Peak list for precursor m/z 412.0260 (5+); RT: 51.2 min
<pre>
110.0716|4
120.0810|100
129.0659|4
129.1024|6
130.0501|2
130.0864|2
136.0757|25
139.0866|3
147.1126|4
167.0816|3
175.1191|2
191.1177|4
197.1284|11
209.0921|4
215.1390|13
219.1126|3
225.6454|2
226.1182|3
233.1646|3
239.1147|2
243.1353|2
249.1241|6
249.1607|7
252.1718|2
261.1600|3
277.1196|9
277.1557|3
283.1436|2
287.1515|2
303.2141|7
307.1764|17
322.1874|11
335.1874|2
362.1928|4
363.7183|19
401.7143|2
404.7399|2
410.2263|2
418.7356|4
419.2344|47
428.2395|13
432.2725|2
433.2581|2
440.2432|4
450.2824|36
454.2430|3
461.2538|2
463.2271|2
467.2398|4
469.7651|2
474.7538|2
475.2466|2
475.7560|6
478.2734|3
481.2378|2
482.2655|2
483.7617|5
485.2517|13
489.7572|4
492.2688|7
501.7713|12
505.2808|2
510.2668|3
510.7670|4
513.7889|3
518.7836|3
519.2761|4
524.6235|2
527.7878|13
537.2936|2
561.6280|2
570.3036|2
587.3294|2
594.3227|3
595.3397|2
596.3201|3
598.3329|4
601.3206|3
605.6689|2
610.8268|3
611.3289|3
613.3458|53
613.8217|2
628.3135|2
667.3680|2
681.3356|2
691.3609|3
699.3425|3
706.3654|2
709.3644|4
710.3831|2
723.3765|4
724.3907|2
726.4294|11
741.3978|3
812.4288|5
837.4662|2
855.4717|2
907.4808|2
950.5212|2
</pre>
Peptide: NKIETHLFAFEIYFRK
Probability correct: 99%
Alternatives: nothing close
Explained intensity: 75% | Bond coverage: 11 of 15
Peak annotations: y1 +K (147.11), y2 +R (303.21), y3 +F (450.28), y3++ (225.65), y4 +Y (613.35), y4++ (307.18), y5 +I (726.43), y5++ (363.72), y6 +E (855.47), y6++ (428.24), y7++ +F (501.77), y8++ +A (537.29), y9++ +F (610.83), y10++ +L (667.37), y14++ (907.48), b6 (723.38), b6++ (362.19), b7++ +L (418.74), b8++ +F (492.27), b9++ +A (527.79), b10++ +F (601.32), y1-H2O (129.10), y1-NH3 (130.09), y3-H2O (432.27), y3-NH3 (433.26), y4-NH3 (596.32), y6-H2O (837.47), y6-H2O++ (419.23), b2-NH3 (226.12), b9-H2O++ (518.78), b9-NH3++ (519.28), FA-CO internal (191.12), IE-CO internal (215.14), FA internal (219.11), LF-CO internal (233.16), TH internal (239.11), IE internal (243.14), FE-CO internal (249.12), IY-CO internal (249.16), LF internal (261.16), FE internal (277.12), IY internal (277.16), YFR internal (467.24), IETH internal (481.24), imm(H) (110.07), imm(F) (120.08), imm(Y) (136.08), y9++ 13C (611.33)

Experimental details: Species sampled: Homo sapiens. Protease for the digest: trypsin. Dissociation method: HCD.